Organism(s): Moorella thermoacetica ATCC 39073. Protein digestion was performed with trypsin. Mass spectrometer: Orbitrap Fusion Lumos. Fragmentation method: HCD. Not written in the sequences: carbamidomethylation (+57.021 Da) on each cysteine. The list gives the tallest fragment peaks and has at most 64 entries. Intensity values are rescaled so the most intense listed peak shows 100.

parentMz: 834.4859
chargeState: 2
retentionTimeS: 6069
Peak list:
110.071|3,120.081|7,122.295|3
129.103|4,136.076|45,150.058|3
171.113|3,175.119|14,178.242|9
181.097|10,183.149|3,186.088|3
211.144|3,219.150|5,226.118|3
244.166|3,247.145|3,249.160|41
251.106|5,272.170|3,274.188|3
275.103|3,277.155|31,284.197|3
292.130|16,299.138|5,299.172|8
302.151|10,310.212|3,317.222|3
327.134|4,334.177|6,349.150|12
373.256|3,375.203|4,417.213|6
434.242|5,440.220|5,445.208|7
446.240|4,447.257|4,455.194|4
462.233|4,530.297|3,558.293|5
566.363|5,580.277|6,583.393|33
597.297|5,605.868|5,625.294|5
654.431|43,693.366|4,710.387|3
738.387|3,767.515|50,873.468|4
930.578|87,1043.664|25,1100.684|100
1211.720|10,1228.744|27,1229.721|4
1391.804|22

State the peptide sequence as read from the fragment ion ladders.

Converting the precursor at m/z 834.4859 (2+) to neutral mass gives 1666.957 Da.

In the y series, reading runs from the C-terminus and begins at water plus a proton (19.018):
y1 175.119: +156.101 = R
y2 274.188: +99.069 = V
y3 373.256: +99.068 = V
y5 583.393: +210.137 = a gap that could be L/I + P
y6 654.431: +71.038 = A
y7 767.515: +113.084 = L/I
y8 930.578: +163.063 = Y
y9 1043.664: +113.086 = L/I
y10 1100.684: +57.020 = G
y11 1228.744: +128.060 = Q
y12 1391.804: +163.060 = Y
Last y ion to MH+: 276.16 = a gap that could be L/I + Y

b series, read from the N-terminus, starting from a proton (1.007):
b2 277.155: +276.148 = a gap that could be L/I + Y
b3 440.220: +163.065 = Y
b5 625.294: +185.074 = a gap that could be A + N, or G + Q
b6 738.387: +113.093 = L/I

Together the steps give {276.148}YQGLYLA{210.137}VVR, with each open stretch written as its mass. Read L as L or I.

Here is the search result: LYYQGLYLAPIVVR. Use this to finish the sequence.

- LY: calculated 276.147, observed 276.148
- PI: calculated 210.137, observed 210.137
Calculated mass 1666.945 Da; observed 1666.957 Da.

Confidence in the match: 0.90
Assigned peaks: 1100.684 (y10), 930.578 (y8), 767.515 (y7), 136.076 (Imm-Y), 654.431 (y6), 249.160 (a2), 583.393 (y5), 277.155 (b2), 1228.744 (y11), 1043.664 (y9), 1391.804 (y12), 292.130 (YQ internal), 175.119 (y1), 349.150 (YQG internal), 1211.720 (y11-NH3), 299.172 (QGL internal), 334.177 (GLY internal), 566.363 (y5-NH3), 299.138 (YY-CO internal), 625.294 (b5), 440.220 (b3), 462.233 (YQGL internal), 447.257 (GLYL internal), 455.194 (YYQ internal), 327.134 (YY internal), 186.088 (QG internal), 183.149 (PI-CO internal), 211.144 (PI internal), 171.113 (GL internal), 274.188 (y2), 310.212 (PIV internal), 710.387 (a6), 738.387 (b6), 373.256 (y3)